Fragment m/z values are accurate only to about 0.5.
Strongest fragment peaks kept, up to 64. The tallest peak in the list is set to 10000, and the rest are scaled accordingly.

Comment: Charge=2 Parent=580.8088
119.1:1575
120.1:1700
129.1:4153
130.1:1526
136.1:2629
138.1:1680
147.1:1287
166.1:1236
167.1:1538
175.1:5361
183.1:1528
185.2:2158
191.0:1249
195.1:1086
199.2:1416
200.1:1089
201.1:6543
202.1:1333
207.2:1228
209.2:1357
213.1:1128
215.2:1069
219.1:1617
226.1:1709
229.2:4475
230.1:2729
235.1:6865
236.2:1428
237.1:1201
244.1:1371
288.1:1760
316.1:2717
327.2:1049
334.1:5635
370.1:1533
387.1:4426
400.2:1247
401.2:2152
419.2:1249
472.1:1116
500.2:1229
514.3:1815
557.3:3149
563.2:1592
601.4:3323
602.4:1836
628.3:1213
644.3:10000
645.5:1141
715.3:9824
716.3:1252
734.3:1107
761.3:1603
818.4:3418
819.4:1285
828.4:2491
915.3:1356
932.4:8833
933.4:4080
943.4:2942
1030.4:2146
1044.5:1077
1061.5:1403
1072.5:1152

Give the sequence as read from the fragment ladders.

Precursor neutral mass is 1159.603 Da (m/z 580.8088, charge state 2+).

Beginning at water plus a proton (19.018), read the y ions from the C-terminus:
y1 175.1: +156.1 = R
y2 288.1: +113.0 = L/I
y3 401.2: +113.1 = L/I
y4 514.3: +113.1 = L/I
y5 601.4: +87.1 = S
y6 761.3: +159.9 = C(+57.02)
y7 818.4: +57.1 = G
y8 932.4: +114.0 = N
y9 1061.5: +129.1 = E
Taking the last y ion from MH+ leaves 99.1 = V

b fragments, read from the N-terminus, starting with one proton (1.007):
b2 229.2: +228.2 = a gap that may be D + L/I, or E + V, or M + P, or N + N (this step gives no order)
b4 400.2: +171.0 = a gap that may be G + N (this step gives no order)

With a calculated mass of 1159.602 Da, VENGC(+57.02)SLLIR is the matched peptide. The mass differences alone cannot distinguish L from I.

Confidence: near certain, 99%
Peak identities: 175.1 y1, 288.1 y2, 401.2 y3, 514.3 y4, 601.4 y5, 761.3 y6, 818.4 y7, 932.4 y8, 1061.5 y9, 229.2 b2, 400.2 b4, 1044.5 y9-NH3, 201.1 a2, 819.4 y7 13C, 933.4 y8 13C